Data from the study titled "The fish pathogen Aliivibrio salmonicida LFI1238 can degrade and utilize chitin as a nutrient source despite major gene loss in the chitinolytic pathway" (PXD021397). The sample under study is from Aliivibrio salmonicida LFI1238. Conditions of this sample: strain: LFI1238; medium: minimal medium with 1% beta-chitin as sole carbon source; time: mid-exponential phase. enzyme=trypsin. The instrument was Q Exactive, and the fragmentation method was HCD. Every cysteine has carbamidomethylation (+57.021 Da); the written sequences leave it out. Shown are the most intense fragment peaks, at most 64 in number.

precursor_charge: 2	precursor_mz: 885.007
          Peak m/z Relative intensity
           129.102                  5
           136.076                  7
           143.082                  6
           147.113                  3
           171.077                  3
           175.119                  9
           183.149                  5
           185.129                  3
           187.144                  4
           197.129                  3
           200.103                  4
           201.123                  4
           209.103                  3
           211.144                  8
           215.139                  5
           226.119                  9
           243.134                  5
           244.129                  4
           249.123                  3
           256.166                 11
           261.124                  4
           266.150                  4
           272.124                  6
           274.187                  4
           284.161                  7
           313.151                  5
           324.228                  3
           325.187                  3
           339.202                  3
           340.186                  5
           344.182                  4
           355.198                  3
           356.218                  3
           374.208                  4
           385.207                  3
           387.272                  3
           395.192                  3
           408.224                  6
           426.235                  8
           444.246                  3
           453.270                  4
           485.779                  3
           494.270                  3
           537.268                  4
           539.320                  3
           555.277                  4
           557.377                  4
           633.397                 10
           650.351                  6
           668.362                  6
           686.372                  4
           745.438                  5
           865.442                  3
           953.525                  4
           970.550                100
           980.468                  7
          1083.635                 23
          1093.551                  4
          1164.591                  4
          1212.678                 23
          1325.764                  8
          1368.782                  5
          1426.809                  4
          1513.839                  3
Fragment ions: [(143.08, "b2"), (175.12, "y1"), (183.15, "int. LP-CO"), (185.13, "int. AL"), (187.14, "int. TL-CO"), (197.13, "int. TL-H2O"), (201.12, "int. LS"), (211.14, "int. LP"), (215.14, "int. TL"), (226.12, "int. PQ"), (243.13, "int. LE"), (256.17, "b3"), (274.19, "y2"), (325.19, "b4-H2O"), (339.20, "int. LPQ"), (340.19, "int. ELP"), (344.18, "int. TLE"), (356.22, "int. LEL"), (387.27, "y3"), (426.24, "b5-H2O"), (444.25, "b5"), (453.27, "int. LELP"), (485.78, "y9++"), (539.32, "b6-H2O"), (557.38, "y5"), (668.36, "b7-H2O"), (686.37, "b7"), (745.44, "y7"), (953.53, "y9-NH3"), (970.55, "y9"), (1083.64, "y10"), (1212.68, "y11"), (1325.76, "y12"), (1426.81, "y13"), (1513.84, "y14")]
Best match: AALSTLELPQGMGLIVR 0.99
Cleavages seen: 12 of 16
Protein: Ribonuclease E (rne, B6EIZ2)
Residues: 153-169
Organism: Aliivibrio salmonicida
Measured neutral mass: 1767.999 Da
Order taken from the database: P9-Q10, G11-M12, G13-L14